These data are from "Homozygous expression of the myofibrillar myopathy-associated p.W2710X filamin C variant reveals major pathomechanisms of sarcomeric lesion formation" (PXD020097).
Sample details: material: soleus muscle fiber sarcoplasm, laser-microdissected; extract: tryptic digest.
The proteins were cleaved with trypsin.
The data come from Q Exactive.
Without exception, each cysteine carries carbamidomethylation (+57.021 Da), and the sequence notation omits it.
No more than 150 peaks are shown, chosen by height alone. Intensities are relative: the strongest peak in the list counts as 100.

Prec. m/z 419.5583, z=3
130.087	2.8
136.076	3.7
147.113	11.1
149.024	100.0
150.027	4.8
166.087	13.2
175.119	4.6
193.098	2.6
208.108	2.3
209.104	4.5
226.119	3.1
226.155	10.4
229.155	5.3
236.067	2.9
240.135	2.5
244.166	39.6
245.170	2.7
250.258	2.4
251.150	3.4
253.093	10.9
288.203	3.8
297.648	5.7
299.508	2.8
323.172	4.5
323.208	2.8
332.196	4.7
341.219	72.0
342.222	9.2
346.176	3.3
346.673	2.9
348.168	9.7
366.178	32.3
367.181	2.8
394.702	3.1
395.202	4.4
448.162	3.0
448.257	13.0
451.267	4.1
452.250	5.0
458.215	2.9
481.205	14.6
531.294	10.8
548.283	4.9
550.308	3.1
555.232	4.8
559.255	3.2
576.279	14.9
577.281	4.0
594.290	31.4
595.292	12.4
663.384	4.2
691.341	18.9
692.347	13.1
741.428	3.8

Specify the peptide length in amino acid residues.
11 residues in total.

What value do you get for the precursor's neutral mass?
That works out to 1255.653 Da: (m/z − 1.00728) × 3.

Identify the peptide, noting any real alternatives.
LDHLDPPQPPK, 99%

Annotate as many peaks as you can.
130.087 = y1-NH3+ | 147.113 = y1+ | 226.119 = PQ internal | 226.155 = y2-H2O+ | 240.135 = b4++ | 244.166 = y2+ | 245.170 = y2+ isotope | 251.150 = HL internal | 253.093 = DH internal | 297.648 = b5++ | 323.172 = PPQ internal | 323.208 = y3-H2O+ | 332.196 = y6++ | 341.219 = y3+ | 342.222 = y3+ isotope | 346.176 = b6++ | 348.168 = b3-H2O+ | 366.178 = b3+ | 367.181 = b3+ isotope | 394.702 = b7++ | 451.267 = y4-H2O+ | 452.250 = y4-NH3+ | 481.205 = DHLD internal | 576.279 = b5-H2O+ | 577.281 = b5-H2O+ isotope | 594.290 = b5+ | 595.292 = b5+ isotope | 663.384 = y6+ | 691.341 = b6+ | 692.347 = b6+ isotope

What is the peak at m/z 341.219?
What appears at m/z 341.219 is y3+, namely the last 3 residues (PPK), charge 1+.

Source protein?
Protein-cysteine N-palmitoyltransferase HHAT-like protein (Hhatl, Q9D1G3), residues 315 to 325.

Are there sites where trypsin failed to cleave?
Missed cleavages: none.

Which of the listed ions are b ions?
b3, b4, b5, b6 and b7.